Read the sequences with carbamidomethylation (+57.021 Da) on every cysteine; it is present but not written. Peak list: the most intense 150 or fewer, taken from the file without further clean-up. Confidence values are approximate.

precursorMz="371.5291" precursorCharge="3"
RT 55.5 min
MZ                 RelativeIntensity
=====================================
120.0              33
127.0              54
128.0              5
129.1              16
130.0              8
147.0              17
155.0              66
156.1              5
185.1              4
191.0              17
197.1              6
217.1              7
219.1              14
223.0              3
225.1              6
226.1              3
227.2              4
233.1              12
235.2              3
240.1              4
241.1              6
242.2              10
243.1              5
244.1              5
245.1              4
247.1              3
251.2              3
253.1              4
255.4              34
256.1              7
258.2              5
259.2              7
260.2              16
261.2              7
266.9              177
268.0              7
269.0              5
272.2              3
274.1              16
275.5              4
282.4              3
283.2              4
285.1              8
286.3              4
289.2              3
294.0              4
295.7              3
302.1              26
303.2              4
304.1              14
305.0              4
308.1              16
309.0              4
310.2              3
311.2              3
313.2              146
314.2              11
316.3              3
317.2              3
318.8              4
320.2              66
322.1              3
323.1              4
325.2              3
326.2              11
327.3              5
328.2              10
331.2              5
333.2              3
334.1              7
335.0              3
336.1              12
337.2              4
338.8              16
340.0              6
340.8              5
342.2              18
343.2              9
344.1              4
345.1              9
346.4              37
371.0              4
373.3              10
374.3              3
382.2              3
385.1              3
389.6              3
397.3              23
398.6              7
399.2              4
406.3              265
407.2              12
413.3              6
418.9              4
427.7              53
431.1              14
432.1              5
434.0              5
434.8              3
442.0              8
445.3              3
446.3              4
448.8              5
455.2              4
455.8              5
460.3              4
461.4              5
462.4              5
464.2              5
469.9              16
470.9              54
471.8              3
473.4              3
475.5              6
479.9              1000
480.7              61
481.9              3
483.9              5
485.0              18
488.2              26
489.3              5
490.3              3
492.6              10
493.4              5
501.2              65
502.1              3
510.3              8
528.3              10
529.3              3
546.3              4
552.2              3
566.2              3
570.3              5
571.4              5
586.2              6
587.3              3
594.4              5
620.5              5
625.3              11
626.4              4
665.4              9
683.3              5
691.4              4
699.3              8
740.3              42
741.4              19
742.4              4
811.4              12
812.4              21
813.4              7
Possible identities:
- GPFADDHLLK (secure, 99%)
Modified residues: none
Precursor error: -0.7 ppm
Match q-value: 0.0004
Protein: Small ribosomal subunit protein uS19 (rpsS, Q601L1)
Protein positions: 8-17
Protein's organism: Mesomycoplasma hyopneumoniae
Precursor neutral mass: 1111.565 Da
Annotated peaks: 313.2 y5^2 | 406.3 y7^2 +AD | 479.9 y8^2 +F | 320.2 y8^3 | 155.0 b2 +GP | 302.1 b3 +F | 488.2 b5 +AD | 427.7 b8^2 +DHL | 397.3 y7-H2O^2 | 470.9 y8-H2O^2 | 127.0 a2 | 120.0 immonium F | 489.3 b5+i

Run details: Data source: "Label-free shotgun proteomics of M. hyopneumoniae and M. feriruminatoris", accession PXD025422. Species listed for the study: Mesomycoplasma hyopneumoniae 232 and Mycoplasma feriruminatoris. The sample: strain: 232; material: cells; medium: Hayflick medium without glucose with 0.5% sodium pyruvate; time: 48 h growth. Digestion: trypsin. Instrument: LTQ Orbitrap Velos; fragmentation: CID. The fragment scans are low resolution (about ±0.5 m/z).